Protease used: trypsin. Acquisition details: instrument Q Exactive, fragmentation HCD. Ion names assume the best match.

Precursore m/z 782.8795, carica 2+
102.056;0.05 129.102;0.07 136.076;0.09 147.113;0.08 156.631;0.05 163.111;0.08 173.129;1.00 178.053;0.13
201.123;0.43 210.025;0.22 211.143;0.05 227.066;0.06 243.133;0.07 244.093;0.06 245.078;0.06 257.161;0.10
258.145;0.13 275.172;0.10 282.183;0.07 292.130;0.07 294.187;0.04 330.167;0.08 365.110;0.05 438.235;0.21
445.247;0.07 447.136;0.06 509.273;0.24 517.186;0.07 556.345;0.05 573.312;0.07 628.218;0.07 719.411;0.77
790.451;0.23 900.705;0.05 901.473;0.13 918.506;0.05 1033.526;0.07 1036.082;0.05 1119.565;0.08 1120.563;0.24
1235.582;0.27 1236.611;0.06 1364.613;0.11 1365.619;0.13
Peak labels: 102.056: immonium E, 129.102: y1-H2O, 136.076: immonium Y, 147.113: y1, 173.129: a2, 201.123: b2, 211.143: internal PL, 227.066: internal ED-H2O, 243.133: internal LE, 244.093: internal DQ, 245.078: internal ED, 257.161: y2-H2O, 258.145: y2-NH3, 275.172: y2, 282.183: internal APL, 292.130: internal YQ, 330.167: b3, 438.235: y3, 445.247: internal PLAY, 447.136: internal EDSD, 509.273: y4, 719.411: y6, 790.451: y7, 901.473: y8-NH3, 918.506: y8, 1033.526: y9, 1120.563: y10, 1235.582: y11, 1364.613: y12, 1365.619: y12 M+1
Best hit: SLEDSDQAPLAYQK
Match confidence: 99%
Precursor error: +1.8 ppm
Share of listed intensity explained: 83%
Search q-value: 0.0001
Order not fixed by the main ion series: S1-L2, P9-L10